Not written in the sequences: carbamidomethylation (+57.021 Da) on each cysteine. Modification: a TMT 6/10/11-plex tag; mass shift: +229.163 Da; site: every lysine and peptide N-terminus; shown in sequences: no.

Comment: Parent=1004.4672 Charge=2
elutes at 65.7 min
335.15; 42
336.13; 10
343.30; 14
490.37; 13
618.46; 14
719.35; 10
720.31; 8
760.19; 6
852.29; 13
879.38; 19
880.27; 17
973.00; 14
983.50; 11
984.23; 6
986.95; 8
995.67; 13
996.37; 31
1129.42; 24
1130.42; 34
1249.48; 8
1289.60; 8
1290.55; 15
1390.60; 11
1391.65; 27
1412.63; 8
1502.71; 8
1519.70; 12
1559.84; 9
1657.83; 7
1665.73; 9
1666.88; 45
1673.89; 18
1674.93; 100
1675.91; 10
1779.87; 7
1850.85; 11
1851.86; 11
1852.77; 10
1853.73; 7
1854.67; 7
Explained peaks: [(335.15, "y2"), (996.37, "precursor-17(2+)"), (1129.42, "y9"), (879.38, "b5"), (1673.89, "b12"), (618.46, "b3"), (343.30, "b1"), (995.67, "precursor-18(2+)"), (490.37, "b2"), (1390.60, "y11"), (719.35, "b4"), (1665.73, "y13"), (1289.60, "y10")]
Peptide: IFQTCPSANYFDCR [firm, 99%]
Modifications: only the fixed ones; Molecular formula: C85[13C]4H131N22[15N]O26S2; Calculated mass: 2006.9182 Da; Precursor error: +0.8 ppm; Share of listed intensity explained: 34%; Bond coverage: 6 of 13; From protein: Proteasome subunit alpha type-1 (Psma1, Q9R1P4); Position in protein: 144-157; Cleavage: one end was not made by the enzyme

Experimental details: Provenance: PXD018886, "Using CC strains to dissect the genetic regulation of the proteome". The sample derives from Mus musculus. Conditions of this sample: material: liver; strain: Collaborative Cross inbred strains (mixed); mixed: 10 Collaborative Cross mice of both sexes plus pooled reference channel. The peptides come from proteins digested with trypsin. Tandem mass spectra were obtained on Orbitrap Fusion Lumos by means of CID fragmentation. MS2 resolution: low (0.5 m/z tolerance).